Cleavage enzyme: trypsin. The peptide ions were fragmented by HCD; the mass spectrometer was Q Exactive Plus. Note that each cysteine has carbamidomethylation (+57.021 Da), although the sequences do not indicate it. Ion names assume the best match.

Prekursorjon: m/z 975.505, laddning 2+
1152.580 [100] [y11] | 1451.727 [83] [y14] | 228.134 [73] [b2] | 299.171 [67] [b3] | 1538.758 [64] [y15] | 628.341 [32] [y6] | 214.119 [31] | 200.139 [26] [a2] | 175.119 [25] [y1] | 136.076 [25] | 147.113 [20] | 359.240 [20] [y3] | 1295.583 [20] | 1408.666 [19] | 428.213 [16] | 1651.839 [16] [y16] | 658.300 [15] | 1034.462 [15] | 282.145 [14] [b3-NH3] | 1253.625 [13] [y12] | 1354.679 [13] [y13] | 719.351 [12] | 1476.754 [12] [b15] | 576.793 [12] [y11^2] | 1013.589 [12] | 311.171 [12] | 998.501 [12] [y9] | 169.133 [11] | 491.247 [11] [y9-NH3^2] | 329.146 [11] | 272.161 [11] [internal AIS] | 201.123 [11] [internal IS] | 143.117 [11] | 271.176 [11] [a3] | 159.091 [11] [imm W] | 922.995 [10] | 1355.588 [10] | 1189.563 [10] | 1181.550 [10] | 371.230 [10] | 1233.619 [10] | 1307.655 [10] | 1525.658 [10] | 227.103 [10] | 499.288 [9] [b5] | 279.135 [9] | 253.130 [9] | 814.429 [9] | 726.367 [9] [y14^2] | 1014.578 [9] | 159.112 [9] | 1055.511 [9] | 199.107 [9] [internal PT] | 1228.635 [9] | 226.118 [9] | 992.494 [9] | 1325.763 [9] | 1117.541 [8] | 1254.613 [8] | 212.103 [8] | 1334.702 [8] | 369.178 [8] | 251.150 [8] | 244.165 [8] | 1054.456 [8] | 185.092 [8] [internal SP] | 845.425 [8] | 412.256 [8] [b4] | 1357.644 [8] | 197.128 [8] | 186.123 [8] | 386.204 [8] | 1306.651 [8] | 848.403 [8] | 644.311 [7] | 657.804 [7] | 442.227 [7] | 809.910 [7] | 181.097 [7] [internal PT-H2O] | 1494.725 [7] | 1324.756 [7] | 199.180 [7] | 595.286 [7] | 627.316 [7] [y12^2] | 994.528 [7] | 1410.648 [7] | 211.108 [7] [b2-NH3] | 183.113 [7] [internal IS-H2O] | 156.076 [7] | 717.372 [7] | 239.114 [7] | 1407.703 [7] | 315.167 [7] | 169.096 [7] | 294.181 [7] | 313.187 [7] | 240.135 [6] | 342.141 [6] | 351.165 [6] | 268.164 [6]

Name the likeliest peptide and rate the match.
NLAISPTTPGPSWPGDALR [high]

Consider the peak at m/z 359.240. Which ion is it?
The annotation at m/z 359.240 is y3, which stands for the last 3 residues (ALR), charge 1+.

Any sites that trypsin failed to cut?
The peptide contains none.

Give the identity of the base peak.
m/z 1152.580: y11, the last 11 residues (PGPSWPGDALR), charge 1+.